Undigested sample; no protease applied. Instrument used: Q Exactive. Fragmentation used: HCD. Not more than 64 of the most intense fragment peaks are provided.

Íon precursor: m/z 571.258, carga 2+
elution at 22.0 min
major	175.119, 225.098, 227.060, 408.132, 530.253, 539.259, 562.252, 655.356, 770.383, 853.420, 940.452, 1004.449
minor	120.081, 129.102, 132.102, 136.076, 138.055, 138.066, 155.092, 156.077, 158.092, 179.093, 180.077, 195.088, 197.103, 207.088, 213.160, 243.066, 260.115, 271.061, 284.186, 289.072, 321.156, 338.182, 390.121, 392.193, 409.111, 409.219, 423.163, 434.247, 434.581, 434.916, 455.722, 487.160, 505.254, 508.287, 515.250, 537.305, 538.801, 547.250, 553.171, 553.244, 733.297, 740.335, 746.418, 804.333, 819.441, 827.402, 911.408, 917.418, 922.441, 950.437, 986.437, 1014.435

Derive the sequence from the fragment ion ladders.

Precursor at m/z 571.258 and 2+, hence neutral mass 1140.501 Da.

y series, C-terminal end first, starting from the mass of water plus a proton (19.018):
y1 175.119: +156.101 = R
y2 338.182: +163.063 = Y
y3 409.219: +71.037 = A
y4 508.287: +99.068 = V
y5 655.356: +147.069 = F
y6 770.383: +115.027 = D
y7 917.418: +147.035 = M(+15.99)
y8 1004.449: +87.031 = S
What remains between the final y ion and the whole peptide (MH+)? 137.06 = H

The b ions, taken from the N-terminus, build up from a proton (1.007):
b2 225.098: +224.091 = possibly H + S (order not shown)
b4 487.160: +262.062 = possibly D + M(+15.99), or M + M (order not shown)
b6 733.297: +246.137 = possibly F + V (order not shown)
b7 804.333: +71.036 = A
Delta (MH+ - H2O - last b): 319.17 = possibly R + Y (order not shown)

Peptide match HSM(ox)DFVAYR; calc. mass 1140.502 Da.

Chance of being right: 99%
Annotation:
539.26 → p-64^2
940.45 → y_8-64
562.25 → p-18^2
225.10 → b_2
853.42 → y_7-64
1004.45 → y_8
655.36 → y_5
770.38 → y_6
175.12 → y_1
917.42 → y_7
136.08 → Y immonium
197.10 → a_2
409.22 → y_3
508.29 → y_4
321.16 → y_2-17
804.33 → b_7
487.16 → b_4
733.30 → b_6
158.09 → y_1-17
207.09 → b_2-18
423.16 → b_4-64
120.08 → F immonium
986.44 → y_8-18
740.34 → b_7-64
392.19 → y_3-17
338.18 → y_2